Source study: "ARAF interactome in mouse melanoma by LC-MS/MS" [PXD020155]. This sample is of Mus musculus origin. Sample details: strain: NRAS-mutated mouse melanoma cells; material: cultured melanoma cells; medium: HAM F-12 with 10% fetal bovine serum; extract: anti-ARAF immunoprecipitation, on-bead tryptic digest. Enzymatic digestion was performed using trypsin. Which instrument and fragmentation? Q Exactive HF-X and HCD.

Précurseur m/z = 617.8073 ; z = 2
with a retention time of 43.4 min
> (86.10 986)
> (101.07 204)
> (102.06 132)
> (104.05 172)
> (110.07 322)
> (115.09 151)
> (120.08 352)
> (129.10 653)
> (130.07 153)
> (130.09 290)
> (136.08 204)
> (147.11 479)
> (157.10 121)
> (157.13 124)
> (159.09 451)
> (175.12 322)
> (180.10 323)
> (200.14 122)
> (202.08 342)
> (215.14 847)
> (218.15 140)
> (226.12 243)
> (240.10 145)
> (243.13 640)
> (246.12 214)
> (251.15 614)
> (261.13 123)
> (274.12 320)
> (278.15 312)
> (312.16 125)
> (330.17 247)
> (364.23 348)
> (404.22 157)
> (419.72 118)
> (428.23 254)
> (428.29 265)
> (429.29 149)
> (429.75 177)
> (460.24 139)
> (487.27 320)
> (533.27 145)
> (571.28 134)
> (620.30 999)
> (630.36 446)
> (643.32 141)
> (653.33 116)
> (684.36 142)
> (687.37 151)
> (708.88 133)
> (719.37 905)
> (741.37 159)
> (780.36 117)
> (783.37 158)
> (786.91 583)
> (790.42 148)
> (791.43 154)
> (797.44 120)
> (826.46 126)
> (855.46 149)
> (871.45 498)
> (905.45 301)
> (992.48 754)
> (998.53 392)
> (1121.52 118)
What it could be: {"IESWVSETQR": "99%"}
Modifications: none | Molecular formula: C53H83N15O19 | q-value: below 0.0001 | Source protein: Selenocysteine insertion sequence-binding protein 2-like (Secisbp2l, Q6A098) | Stretches of unproven order: T8-Q9
Matched peaks:
- 86.10: imm. L/I
- 101.07: imm. Q
- 102.06: imm. E
- 159.09: imm. W
- 175.12: y(1)
- 215.14: a(2)
- 243.13: b(2)
- 312.16: b(3)-H2O
- 330.17: b(3)
- 404.22: y(3)
- 533.27: y(4)
- 620.30: y(5)
- 719.37: y(6)
- 905.45: y(7)
- 992.48: y(8)
- 1121.52: y(9)